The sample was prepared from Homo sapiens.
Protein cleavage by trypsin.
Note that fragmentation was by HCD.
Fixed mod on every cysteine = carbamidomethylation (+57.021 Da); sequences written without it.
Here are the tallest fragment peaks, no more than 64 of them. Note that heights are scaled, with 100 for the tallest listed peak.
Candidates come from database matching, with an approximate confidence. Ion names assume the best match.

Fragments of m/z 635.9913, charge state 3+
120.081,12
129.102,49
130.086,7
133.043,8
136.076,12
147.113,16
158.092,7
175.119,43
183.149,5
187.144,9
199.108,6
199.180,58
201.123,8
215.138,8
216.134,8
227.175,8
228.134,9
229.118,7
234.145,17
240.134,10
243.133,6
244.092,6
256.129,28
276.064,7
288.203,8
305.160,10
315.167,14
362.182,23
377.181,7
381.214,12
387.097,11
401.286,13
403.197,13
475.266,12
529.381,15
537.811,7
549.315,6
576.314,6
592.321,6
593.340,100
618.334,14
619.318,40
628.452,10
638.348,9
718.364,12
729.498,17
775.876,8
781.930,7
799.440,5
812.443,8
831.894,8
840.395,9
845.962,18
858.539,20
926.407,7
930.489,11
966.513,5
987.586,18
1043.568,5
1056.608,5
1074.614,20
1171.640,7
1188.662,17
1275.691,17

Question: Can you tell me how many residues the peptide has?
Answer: 16 residues.

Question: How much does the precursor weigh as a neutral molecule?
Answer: The m/z less the proton mass (1.00728), all multiplied by 3, is 1904.952 Da.

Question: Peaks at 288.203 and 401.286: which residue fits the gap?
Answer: Subtraction gives 113.083, which matches the residue mass of leucine or isoleucine (L/I) (113.084).

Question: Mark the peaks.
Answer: 175.119 [y1], 288.203 [y2], 401.286 [y3], 529.381 [y4], 628.452 [y5], 729.498 [y6], 858.539 [y7], 987.586 [y8], 1074.614 [y9], 537.811 [y9^2+], 1188.662 [y10], 1275.691 [y11], 638.348 [y11^2+], 718.364 [y12^2+], 775.876 [y13^2+], 840.395 [y14^2+], 227.175 [b2], 158.092 [y1-NH3], 1056.608 [y9-H2O], 1171.640 [y10-NH3], 199.180 [a2], 133.043 [imm. C(cam)]

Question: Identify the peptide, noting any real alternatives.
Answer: IIEDCSNSEETVKLLR, very strong, 99%

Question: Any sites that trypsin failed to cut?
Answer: The missed-cleavage count is 1, with no cut after K13.

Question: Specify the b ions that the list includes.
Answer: b2.